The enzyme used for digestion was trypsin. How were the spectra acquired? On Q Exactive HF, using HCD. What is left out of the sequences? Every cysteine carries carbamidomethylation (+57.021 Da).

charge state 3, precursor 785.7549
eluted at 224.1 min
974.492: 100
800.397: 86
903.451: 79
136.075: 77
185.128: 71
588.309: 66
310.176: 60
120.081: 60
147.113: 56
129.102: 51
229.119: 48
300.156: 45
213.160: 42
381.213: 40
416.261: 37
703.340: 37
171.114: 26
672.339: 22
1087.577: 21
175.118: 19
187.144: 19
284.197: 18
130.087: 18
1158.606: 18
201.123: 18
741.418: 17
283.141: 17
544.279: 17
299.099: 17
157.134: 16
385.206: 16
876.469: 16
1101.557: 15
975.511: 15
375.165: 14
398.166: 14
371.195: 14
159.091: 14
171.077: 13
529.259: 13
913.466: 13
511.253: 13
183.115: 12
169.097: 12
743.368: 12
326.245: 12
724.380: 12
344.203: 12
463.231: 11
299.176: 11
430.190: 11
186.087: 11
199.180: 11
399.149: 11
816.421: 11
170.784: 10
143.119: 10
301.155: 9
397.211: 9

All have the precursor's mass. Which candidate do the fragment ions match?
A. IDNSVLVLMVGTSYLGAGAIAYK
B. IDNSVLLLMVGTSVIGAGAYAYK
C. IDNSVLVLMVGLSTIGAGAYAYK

IDNSVLVLMVGLSTIGAGAYAYK, labeled C. Ion matches (b and y): 7 for A, 11 for B and 13 for C.

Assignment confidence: very high, 99%
Identified fragments: {"y8": 800.397, "imm(Y)": 136.075, "y2": 310.176, "y1": 147.113, "y1-H2O": 129.102, "b2": 229.119, "y3": 381.213, "y6": 672.339, "y1-NH3": 130.087, "a2": 201.123, "b7": 741.418, "y4": 544.279, "y11": 1101.557, "b5": 529.259, "y9": 913.466, "b5-H2O": 511.253, "y7": 743.368, "int. LVL": 326.245, "b7-NH3": 724.380, "int. VLM": 344.203, "b4": 430.190, "int. GAG": 186.087}